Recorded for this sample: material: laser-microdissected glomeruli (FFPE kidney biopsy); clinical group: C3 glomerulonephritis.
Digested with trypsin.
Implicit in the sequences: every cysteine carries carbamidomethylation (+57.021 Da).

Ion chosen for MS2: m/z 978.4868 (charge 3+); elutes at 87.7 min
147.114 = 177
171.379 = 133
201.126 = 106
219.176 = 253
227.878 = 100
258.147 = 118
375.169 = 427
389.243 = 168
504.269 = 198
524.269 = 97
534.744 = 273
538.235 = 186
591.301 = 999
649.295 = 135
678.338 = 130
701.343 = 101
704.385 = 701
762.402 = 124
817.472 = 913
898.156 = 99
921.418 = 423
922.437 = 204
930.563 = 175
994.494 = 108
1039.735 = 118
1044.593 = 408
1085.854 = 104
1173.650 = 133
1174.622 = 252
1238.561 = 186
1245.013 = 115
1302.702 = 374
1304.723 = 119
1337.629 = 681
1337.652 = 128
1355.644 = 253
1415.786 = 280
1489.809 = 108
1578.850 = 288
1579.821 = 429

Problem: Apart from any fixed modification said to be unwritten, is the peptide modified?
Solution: The answer is no.

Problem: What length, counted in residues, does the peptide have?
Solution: Number of residues: 25.

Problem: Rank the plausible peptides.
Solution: NPYYPATNFSTVYLEENILISDLEK - confident, 99%

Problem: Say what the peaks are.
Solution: 147.114 = y1 | 201.126 = internal-TV | 258.147 = y2-H2O | 375.169 = b3 | 389.243 = y3 | 504.269 = y4 | 538.235 = b4 | 591.301 = y5 | 704.385 = y6 | 817.472 = y7 | 921.418 = b8 | 930.563 = y8 | 1044.593 = y9 | 1173.650 = y10 | 1238.561 = b11-H2O | 1302.702 = y11 | 1337.629 = b12-H2O | 1355.644 = b12 | 1415.786 = y12 | 1578.850 = y13

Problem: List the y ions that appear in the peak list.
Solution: y1, y3, y4, y5, y6, y7, y8, y9, y10, y11, y12 and y13.

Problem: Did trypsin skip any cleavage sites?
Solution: No missed cleavages.

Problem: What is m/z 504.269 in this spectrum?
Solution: m/z 504.269, ion y4, the last 4 residues (DLEK), charge 1+.